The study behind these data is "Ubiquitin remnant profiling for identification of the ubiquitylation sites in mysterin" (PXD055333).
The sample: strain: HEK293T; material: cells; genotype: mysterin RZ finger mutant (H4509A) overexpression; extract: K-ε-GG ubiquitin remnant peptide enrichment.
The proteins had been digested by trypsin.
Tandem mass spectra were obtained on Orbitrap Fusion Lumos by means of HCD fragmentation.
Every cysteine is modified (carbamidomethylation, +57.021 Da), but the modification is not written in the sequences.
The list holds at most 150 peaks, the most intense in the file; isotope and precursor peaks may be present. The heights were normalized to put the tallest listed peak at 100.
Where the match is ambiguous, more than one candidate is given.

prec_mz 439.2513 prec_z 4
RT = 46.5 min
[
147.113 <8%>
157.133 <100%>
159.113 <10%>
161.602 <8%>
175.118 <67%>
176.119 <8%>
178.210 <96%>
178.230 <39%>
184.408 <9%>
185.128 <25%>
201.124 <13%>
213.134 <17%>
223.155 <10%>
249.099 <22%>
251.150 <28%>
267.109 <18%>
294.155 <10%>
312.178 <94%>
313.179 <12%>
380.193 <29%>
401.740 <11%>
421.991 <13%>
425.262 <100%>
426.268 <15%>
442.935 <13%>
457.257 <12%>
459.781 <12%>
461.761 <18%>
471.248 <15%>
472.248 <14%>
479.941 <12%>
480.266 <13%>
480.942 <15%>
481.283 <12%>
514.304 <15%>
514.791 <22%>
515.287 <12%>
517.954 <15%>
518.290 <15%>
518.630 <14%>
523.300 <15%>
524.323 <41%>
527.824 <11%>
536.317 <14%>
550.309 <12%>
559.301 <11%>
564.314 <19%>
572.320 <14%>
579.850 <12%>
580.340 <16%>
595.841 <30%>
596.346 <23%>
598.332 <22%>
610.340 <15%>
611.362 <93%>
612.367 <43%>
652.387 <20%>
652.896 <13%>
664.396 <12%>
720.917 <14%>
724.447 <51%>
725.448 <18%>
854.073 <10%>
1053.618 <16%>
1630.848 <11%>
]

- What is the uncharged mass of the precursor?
  Multiplying (m/z − 1.00728) by 4 gives a neutral mass of 1752.976 Da.

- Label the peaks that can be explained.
  157.133 -> a2, 425.262 -> y3, 312.178 -> y2, 611.362 -> y5, 175.118 -> y1, 724.447 -> y6, 612.367 -> y5 iso1, 595.841 -> y9^2, 380.193 -> int. LEH, 251.150 -> int. HL, 185.128 -> b2, 596.346 -> y9^2 iso1, 249.099 -> int. EH-H2O, 652.387 -> y10^2, 564.314 -> b5, 267.109 -> int. EH, 725.448 -> y6 iso1, 213.134 -> y3^2, 1053.618 -> y8, 426.268 -> y3 iso1, 480.942 -> y11^3, 572.320 -> b9^2, 720.917 -> y11^2, 536.317 -> a5, 201.124 -> int. LS, 313.179 -> y2 iso1, 223.155 -> int. HL-CO

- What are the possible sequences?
  #1 ALEHLHSK[GG]LSVIHR | very high